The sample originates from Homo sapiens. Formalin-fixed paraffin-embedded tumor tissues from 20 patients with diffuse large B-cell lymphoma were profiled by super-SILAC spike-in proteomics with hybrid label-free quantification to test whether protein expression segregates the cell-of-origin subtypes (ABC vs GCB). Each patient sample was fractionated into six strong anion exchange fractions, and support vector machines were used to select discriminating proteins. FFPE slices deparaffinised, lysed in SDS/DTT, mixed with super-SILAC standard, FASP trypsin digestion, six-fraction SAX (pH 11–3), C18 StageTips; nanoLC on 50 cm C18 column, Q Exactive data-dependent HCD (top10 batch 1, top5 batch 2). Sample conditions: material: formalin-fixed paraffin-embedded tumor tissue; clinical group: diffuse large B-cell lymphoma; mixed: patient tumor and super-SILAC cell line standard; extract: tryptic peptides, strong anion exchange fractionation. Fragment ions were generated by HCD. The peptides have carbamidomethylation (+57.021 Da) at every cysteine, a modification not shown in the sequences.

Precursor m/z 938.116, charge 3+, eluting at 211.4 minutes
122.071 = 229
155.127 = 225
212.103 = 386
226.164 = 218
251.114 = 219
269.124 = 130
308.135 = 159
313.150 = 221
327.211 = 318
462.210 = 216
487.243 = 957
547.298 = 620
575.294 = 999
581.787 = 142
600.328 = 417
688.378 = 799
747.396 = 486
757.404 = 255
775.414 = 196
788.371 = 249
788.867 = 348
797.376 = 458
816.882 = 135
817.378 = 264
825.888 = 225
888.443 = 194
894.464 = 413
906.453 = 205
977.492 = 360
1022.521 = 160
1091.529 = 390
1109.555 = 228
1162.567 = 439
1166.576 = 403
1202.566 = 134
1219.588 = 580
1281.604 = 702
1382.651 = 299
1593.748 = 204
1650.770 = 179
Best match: (+43.01)-FTGAGILAMANAGPDTNGSQFFVTLAPT [possible] / TSSNSEQRMGISIQGSRVSDQLEM(+15.99)R [unlikely]
The fragments do not clearly separate these candidates.
Observed mass: 2811.326 Da
Fragment matches under the best match: no assignments